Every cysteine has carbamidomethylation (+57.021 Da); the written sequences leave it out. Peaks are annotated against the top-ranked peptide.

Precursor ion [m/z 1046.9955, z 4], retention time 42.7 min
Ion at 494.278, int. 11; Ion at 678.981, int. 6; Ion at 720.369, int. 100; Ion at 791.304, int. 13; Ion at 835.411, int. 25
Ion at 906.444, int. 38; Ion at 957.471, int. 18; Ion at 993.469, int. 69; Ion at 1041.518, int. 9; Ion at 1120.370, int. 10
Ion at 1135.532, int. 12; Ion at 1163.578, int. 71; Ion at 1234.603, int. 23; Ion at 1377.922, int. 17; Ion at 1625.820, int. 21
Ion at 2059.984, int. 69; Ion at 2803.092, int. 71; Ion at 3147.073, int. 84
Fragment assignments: y4 494.278 | y6 +PE 720.369 | y8 +AD 906.444 | y9 +S 993.469 | y11 +GL 1163.578 | y12 +A 1234.603 | b15 1625.820 | b19 2059.984
Best match: VKYLGPFSGESPSYLTGEFPGDYGWDTAGLSADPETFAR (low)

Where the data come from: The biological source of the sample is Arabidopsis thaliana. Experimental condition: strain: Col-0; time: 2.5 weeks growth; medium: soil, 16 hour photoperiod. Digestion enzyme: trypsin. The spectra were recorded on Q Exactive.